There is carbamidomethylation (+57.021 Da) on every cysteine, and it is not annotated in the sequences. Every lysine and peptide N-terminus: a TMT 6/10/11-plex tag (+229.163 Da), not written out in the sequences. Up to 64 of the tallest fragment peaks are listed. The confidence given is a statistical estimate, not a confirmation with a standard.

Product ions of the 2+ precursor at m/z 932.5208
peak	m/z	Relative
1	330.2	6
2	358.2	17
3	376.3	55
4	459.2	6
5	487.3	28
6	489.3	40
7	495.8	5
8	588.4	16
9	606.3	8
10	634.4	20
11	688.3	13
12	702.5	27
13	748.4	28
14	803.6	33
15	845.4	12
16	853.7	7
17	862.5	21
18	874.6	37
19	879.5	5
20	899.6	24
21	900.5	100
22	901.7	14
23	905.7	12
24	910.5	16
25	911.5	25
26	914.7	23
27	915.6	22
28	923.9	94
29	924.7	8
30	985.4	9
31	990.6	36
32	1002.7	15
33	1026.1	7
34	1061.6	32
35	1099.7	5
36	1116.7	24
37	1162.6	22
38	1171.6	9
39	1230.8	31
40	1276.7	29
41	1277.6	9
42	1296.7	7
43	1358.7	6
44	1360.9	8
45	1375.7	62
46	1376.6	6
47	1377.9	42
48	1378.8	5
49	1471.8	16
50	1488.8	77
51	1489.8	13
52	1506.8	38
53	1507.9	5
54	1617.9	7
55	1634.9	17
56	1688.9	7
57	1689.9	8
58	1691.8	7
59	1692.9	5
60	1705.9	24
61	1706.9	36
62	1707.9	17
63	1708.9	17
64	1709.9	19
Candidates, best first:
* QEFNNQATNVIK, 99%
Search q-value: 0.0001
Matched peaks:
330.2: a1
358.2: b1
376.3: y1
459.2: a2
487.3: b2
489.3: y2
588.4: y3
606.3: a3
634.4: b3
702.5: y4
748.4: b4
803.6: y5
845.4: b5-NH3
862.5: b5
874.6: y6
923.9: prec-H2O++
990.6: b6
1002.7: y7
1061.6: b7
1099.7: y8-NH3
1116.7: y8
1162.6: b8
1230.8: y9
1276.7: b9
1277.6: b9 isotope
1358.7: b10-NH3
1360.9: y10-NH3
1375.7: b10
1376.6: b10 isotope
1377.9: y10
1378.8: y10 isotope
1471.8: b11-NH3
1488.8: b11
1489.8: b11 isotope
1506.8: y11
1507.9: y11 isotope

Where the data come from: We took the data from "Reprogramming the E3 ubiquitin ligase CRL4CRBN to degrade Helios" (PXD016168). Species of origin: Homo sapiens. Protein cleavage by trypsin. Spectra were recorded on Orbitrap Fusion Lumos using CID fragmentation. Fragment tolerance: 0.5 m/z.